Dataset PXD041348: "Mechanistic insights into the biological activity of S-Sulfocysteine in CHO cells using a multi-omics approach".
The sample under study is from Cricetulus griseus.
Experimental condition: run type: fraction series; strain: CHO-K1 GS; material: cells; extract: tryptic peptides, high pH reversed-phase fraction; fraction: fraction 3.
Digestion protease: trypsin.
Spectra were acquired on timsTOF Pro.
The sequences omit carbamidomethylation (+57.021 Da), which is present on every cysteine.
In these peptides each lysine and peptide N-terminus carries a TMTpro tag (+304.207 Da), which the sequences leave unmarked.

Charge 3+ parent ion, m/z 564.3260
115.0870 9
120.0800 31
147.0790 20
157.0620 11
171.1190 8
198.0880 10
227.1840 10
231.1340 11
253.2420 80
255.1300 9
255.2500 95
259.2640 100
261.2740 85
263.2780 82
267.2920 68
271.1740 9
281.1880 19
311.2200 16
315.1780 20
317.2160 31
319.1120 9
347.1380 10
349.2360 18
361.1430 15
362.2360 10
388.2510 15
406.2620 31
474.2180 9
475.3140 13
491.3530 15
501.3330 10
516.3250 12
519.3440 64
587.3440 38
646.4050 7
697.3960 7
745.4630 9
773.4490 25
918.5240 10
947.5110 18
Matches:
- TLPQSSSVAEVLR (confidence 90%)
Monoisotopic mass: 1689.9586 Da
Cleavages seen: 5 of 12
Observed mass: 1689.956 Da
Peak assignments: 271.1740 = y2-NH3, 406.2620 = b1, 491.3530 = a2, 501.3330 = b2-H2O, 519.3440 = b2, 587.3440 = y5, 773.4490 = y7, 918.5240 = b6, 947.5110 = y9